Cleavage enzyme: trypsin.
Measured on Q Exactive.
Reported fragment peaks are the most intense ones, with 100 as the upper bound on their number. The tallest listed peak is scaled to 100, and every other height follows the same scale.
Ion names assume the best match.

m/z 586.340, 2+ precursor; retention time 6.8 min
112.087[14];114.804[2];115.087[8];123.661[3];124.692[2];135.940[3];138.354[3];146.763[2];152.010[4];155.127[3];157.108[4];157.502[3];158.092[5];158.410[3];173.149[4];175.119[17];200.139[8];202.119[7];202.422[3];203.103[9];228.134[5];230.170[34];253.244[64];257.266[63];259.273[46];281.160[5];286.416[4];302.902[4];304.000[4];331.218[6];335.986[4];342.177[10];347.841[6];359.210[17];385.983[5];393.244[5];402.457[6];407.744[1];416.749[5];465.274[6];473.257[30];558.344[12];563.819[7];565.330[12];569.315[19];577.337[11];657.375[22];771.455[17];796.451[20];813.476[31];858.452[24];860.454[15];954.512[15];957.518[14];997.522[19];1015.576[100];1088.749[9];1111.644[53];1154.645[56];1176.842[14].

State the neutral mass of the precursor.
1170.665 Da = 2 × (m/z − 1.00728).

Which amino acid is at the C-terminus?
Arginine [R].

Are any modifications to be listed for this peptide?
Yes (a TMT 6/10/11-plex tag on the N-terminus).

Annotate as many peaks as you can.
  112.087 imm R-NH3
  157.108 y1-H2O
  158.092 y1-NH3
  175.119 y1
  230.170 whole tag
  331.218 a1
  342.177 y3-NH3
  359.210 b1
  473.257 b2
  558.344 a3
  569.315 b3-NH3
  577.337 p-H2O++
  657.375 b4
  796.451 b5-NH3
  813.476 b5

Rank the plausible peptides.
(tmt)-ENIARPSR
Certainty: firm

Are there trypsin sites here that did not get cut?
It has none.

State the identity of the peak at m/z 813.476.
mz=813.476; ion=b5; description=the first 5 residues (ENIAR), charge 1+

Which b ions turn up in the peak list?
b1, b2, b4 and b5.